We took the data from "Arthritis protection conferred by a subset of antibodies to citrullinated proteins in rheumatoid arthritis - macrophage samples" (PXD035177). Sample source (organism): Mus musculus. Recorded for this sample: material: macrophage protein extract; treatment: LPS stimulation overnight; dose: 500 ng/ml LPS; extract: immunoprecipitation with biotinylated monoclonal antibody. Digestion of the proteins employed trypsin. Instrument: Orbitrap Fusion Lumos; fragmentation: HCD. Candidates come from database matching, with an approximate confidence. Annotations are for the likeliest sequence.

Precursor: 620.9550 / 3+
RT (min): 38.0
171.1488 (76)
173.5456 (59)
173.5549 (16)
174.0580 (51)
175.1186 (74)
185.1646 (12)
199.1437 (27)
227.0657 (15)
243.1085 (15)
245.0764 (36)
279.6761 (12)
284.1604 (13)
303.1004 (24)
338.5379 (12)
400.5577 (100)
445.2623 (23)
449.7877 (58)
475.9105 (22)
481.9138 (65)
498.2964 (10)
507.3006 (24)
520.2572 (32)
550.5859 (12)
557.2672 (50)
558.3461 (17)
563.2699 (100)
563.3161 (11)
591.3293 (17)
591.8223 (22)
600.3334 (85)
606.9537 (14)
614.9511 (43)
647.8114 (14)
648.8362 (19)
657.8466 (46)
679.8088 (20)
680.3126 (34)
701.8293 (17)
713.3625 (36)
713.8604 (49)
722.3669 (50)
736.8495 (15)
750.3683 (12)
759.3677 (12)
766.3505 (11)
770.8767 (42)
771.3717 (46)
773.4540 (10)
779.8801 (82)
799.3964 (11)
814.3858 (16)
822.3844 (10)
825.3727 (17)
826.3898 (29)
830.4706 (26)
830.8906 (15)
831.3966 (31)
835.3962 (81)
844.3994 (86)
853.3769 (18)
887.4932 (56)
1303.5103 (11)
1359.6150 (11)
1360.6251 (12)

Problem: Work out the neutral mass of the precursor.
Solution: The value is 1859.843 Da, the product of (m/z − 1.00728) and 3.

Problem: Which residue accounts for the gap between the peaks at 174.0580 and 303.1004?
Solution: Spacing 129.0424 -> glutamate (E), residue mass 129.0426.

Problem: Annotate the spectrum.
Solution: 563.2699 y_15³⁺ | 844.3994 y_15²⁺ | 600.3334 y_11²⁺ | 779.8801 y_14²⁺ | 835.3962 y_15-H2O²⁺ | 175.1186 y_1 | 481.9138 y_13³⁺ | 449.7877 y_8²⁺ | 174.0580 b_1 | 722.3669 y_13²⁺ | 713.8604 y_13-NH3²⁺ | 657.8466 y_12²⁺ | 771.3717 y_14-NH3²⁺ | 614.9511 parent-H2O³⁺ | 770.8767 y_14-H2O²⁺ | 245.0764 int. ED | 713.3625 y_13-H2O²⁺ | 520.2572 y_14³⁺ | 303.1004 b_2 | 507.3006 y_9²⁺ | 445.2623 y_4 | 591.8223 y_11-NH3²⁺ | 648.8362 y_12-H2O²⁺ | 591.3293 y_11-H2O²⁺ | 558.3461 y_5 | 227.0657 int. ED-H2O | 279.6761 y_5²⁺ | 1303.5103 b_11 | 498.2964 y_9-H2O²⁺

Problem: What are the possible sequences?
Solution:
1) (+42.01)-MEDEDGEDRALLGGRR [99%]
Probably mixed in: AGNLGGGVVTIER (2+, m/z 621.84): 243.1085 b_3 | 773.4540 y_7 | 830.4706 y_8 | 887.4932 y_9